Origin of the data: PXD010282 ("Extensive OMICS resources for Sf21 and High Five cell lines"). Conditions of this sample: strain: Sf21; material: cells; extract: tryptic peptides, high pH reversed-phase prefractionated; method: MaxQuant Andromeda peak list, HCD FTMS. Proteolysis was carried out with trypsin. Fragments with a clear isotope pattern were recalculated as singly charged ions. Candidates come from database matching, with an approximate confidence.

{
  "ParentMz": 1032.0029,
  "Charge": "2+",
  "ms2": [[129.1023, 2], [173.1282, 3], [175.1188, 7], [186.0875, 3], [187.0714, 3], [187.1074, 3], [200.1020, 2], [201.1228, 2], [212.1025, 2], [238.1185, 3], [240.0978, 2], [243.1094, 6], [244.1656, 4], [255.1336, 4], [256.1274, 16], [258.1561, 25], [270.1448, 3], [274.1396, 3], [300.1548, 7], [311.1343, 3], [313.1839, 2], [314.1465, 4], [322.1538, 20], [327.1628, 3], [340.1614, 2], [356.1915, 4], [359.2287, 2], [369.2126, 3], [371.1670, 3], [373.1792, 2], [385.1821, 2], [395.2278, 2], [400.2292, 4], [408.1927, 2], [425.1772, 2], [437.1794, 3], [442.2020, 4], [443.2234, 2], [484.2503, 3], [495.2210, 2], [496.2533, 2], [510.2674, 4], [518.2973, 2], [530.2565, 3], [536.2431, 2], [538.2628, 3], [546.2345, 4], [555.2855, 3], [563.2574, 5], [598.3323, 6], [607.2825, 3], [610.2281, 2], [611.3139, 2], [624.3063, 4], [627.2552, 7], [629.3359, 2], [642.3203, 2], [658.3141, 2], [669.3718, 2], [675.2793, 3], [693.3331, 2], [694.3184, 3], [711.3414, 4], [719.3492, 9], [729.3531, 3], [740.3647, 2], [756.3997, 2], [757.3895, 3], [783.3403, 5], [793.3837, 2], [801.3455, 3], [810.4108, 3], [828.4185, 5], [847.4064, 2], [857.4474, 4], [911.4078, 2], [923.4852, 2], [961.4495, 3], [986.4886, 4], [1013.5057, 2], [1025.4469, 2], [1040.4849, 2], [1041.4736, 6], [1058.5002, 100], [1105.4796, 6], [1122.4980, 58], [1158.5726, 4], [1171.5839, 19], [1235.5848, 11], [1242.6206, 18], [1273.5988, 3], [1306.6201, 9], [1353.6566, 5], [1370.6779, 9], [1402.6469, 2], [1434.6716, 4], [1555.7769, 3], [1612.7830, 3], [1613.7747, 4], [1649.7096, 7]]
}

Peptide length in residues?
Residues: 19.

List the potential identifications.
VSSLGGQQALPNQGVW(kyn)DM(ox)R
How sure: strong
Close rivals: nothing close

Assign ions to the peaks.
{"175.1188": "y1", "322.1538": "y2", "437.1794": "y3", "627.2552": "y4", "783.3403": "y6", "911.4078": "y7", "1025.4469": "y8", "1122.4980": "y9", "1235.5848": "y10", "1306.6201": "y11", "1434.6716": "y12", "187.1074": "b2", "274.1396": "b3", "757.3895": "b8", "828.4185": "b9", "258.1561": "y2-CH4SO", "563.2574": "y4-CH4SO", "610.2281": "y4-NH3", "719.3492": "y6-CH4SO", "847.4064": "y7-CH4SO", "961.4495": "y8-CH4SO", "1058.5002": "y9-CH4SO", "1105.4796": "y9-NH3", "1171.5839": "y10-CH4SO", "1242.6206": "y11-CH4SO", "1370.6779": "y12-CH4SO", "1612.7830": "y15-CH4SO", "256.1274": "b3-H2O", "369.2126": "b4-H2O", "611.3139": "b7-H2O", "810.4108": "b9-H2O", "923.4852": "b10-H2O", "243.1094": "int(GGQ)", "313.1839": "int(QAL)", "314.1465": "int(GQQ)", "340.1614": "int(PNQ)", "356.1915": "int(LGGQ)", "371.1670": "int(GGQQ)", "385.1821": "int(GQQA)", "496.2533": "int(PNQGV)", "1613.7747": "y15-CH4SO M+1"}

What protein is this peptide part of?
Protein argonaute-1 (LOC118278456, A0A0K0K6W5, Spodoptera frugiperda), residues 472 to 490 (other genes whose proteins hold it: 1).

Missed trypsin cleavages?
No missed cleavages.

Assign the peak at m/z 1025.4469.
Ion y8 is the peak at m/z 1025.4469: the last 8 residues (NQGVWDMR), charge 1+.

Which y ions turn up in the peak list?
y1, y2, y3, y4, y6, y7, y8, y9, y10, y11 and y12.